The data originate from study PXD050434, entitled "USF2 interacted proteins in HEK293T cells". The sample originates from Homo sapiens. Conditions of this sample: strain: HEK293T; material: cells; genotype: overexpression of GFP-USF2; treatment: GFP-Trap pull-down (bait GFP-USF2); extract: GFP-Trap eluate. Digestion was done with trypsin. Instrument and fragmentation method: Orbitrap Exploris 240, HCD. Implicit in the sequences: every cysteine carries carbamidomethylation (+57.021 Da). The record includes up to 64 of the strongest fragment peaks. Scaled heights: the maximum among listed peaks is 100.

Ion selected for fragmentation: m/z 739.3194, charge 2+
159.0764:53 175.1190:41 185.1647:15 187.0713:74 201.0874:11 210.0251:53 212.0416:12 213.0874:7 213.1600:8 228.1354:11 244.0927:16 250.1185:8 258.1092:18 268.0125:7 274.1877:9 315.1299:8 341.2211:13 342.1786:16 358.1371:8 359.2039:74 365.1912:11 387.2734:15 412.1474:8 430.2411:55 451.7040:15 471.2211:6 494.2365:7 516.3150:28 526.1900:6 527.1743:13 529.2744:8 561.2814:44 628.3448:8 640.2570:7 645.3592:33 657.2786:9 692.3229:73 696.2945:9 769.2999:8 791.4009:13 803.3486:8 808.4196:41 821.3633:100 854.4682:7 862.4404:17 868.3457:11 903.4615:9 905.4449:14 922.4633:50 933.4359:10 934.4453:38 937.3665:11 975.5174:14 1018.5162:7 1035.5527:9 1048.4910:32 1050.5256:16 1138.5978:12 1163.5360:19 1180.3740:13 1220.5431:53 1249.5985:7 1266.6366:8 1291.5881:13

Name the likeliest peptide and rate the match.
DAAGDNLEMMAPSR 0.90

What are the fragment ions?
175.1190: y1, 359.2039: y3, 430.2411: y4, 561.2814: y5, 692.3229: y6, 821.3633: y7, 934.4453: y8, 1048.4910: y9, 1220.5431: y11, 1291.5881: y12, 187.0713: b2, 258.1092: b3, 315.1299: b4, 657.2786: b7, 342.1786: y3-NH3, 803.3486: y7-H2O, 412.1474: b5-H2O, 526.1900: b6-H2O, 527.1743: b6-NH3, 640.2570: b7-NH3, 769.2999: b8-NH3, 159.0764: a2, 228.1354: internal-NL, 244.0927: internal-AGD, 358.1371: internal-AGDN

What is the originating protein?
Centrosomal protein of 131 kDa (CEP131, Q9UPN4), residues 435 to 448.

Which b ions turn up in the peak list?
b2, b3, b4 and b7.

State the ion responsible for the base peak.
m/z 821.3633, ion y7, the last 7 residues (EMMAPSR), charge 1+.

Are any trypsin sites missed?
No missed sites.